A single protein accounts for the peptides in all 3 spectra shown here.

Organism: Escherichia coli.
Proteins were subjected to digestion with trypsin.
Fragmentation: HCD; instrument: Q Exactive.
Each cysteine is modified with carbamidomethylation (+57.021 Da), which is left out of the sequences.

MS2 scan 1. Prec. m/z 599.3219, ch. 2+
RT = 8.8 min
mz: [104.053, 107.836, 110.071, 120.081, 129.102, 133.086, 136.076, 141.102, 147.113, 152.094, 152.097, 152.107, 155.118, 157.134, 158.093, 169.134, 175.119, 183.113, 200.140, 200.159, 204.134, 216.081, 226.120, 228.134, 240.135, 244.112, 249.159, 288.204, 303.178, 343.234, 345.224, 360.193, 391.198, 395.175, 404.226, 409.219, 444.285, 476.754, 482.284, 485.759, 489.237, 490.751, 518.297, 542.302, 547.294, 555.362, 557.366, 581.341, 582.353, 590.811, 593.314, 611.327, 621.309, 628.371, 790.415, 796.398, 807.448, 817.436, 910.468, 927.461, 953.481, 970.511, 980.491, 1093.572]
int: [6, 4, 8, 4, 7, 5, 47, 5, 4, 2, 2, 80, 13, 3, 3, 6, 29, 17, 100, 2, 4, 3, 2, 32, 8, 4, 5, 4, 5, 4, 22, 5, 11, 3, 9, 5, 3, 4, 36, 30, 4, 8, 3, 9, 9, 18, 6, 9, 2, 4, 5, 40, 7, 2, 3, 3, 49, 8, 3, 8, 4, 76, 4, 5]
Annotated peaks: 175.119: y1+ +R | 288.204: y2+ +I | 345.224: y3+ +G | 482.284: y4+ +H | 611.327: y5+ +E | 807.448: y6+ +K[+68.0262] | 404.226: y6++ | 970.511: y7+ +Y | 485.759: y7++ | 542.302: y8++ +L | 228.134: b2+ +NL | 391.198: b3+ +Y | 158.093: y1-NH3+ | 593.314: y5-H2O+ | 790.415: y6-NH3+ | 953.481: y7-NH3+ | 476.754: y7-H2O++ | 200.140: a2+ | 590.811: prec-NH3++ | 360.193: internal YK[+68.0262] | 489.237: internal YK[+68.0262]E | 110.071: H immonium | 136.076: Y immonium
Shortlist:
#1 NLYK[+68.0262]EHGIR - 0.90

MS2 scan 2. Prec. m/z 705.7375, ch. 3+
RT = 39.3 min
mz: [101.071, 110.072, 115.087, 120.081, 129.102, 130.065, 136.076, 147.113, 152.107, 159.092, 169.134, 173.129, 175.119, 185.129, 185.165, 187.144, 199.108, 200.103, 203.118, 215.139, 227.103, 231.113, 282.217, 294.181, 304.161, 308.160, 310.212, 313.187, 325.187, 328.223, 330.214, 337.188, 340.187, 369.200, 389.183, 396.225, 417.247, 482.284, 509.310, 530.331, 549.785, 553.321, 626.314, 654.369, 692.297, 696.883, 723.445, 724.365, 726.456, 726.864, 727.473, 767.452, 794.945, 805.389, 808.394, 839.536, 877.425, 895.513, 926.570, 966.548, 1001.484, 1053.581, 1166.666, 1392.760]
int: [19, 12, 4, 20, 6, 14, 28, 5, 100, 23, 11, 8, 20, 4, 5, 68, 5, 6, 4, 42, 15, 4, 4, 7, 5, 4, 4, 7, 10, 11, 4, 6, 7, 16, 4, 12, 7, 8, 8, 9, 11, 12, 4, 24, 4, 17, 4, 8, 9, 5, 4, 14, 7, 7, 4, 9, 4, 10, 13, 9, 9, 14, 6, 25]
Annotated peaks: 175.119: y1+ +R | 369.200: y3+ +GH | 482.284: y4+ +I | 553.321: y5+ +A | 654.369: y6+ +T | 767.452: y7+ +L | 895.513: y8+ +Q | 966.548: y9+ +A | 1053.581: y10+ +S | 1166.666: y11+ +L | 1392.760: y13+ +PE | 696.883: y13++ | 794.945: y14++ +K[+68.0262] | 215.139: b2+ +TI | 328.223: b3+ +L | 723.445: b6+ +AQK[+68.0262] | 310.212: b3-H2O+ | 509.310: b5-H2O+ | 187.144: a2+ | 185.129: internal LA | 199.108: internal PE-CO | 200.103: internal AQ | 227.103: internal PE | 294.181: internal K[+68.0262]P | 313.187: internal LAQ | 325.187: internal QK[+68.0262] | 340.187: internal PEL | 396.225: internal AQK[+68.0262] | 626.314: internal PELSAQ | 101.071: Q immonium | 110.072: H immonium
Shortlist:
#1 TILAQK[+68.0262]PELSAQLTAIGHR - 0.90

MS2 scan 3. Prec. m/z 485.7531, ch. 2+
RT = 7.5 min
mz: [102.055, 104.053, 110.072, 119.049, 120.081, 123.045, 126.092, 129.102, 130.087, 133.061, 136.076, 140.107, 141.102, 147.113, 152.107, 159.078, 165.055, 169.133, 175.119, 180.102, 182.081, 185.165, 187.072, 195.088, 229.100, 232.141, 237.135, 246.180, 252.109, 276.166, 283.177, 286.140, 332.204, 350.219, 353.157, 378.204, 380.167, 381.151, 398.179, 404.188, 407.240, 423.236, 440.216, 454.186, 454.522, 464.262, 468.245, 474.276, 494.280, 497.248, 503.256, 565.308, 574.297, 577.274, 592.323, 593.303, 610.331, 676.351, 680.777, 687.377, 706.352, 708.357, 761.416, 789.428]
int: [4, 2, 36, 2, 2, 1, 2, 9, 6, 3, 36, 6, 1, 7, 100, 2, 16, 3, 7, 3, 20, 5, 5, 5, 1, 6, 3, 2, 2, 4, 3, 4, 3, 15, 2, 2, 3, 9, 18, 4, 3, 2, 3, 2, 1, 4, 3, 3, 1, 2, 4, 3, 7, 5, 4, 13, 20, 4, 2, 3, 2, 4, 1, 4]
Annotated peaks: 182.081: y1+ +Y | 378.204: y2+ +K[+68.0262] | 350.219: b3+ +IVH | 407.240: b4+ +G | 464.262: b5+ +G | 593.303: b6+ +E | 789.428: b7+ +K[+68.0262] | 185.165: a2+ | 565.308: a6+ | 252.109: internal HGG | 381.151: internal HGGE | 440.216: internal GGEK[+68.0262] | 102.055: E immonium | 110.072: H immonium | 136.076: Y immonium
Shortlist:
#1 IVHGGEK[+68.0262]Y - 0.90

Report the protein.
Acetate kinase (ackA, P0A6A5).

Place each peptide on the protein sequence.
TILAQKPELSAQLTAIGHR (73-91), IVHGGEKY (92-99), NLYKEHGIR (169-177).

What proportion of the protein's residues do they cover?
36 of 400 residues covered (9%).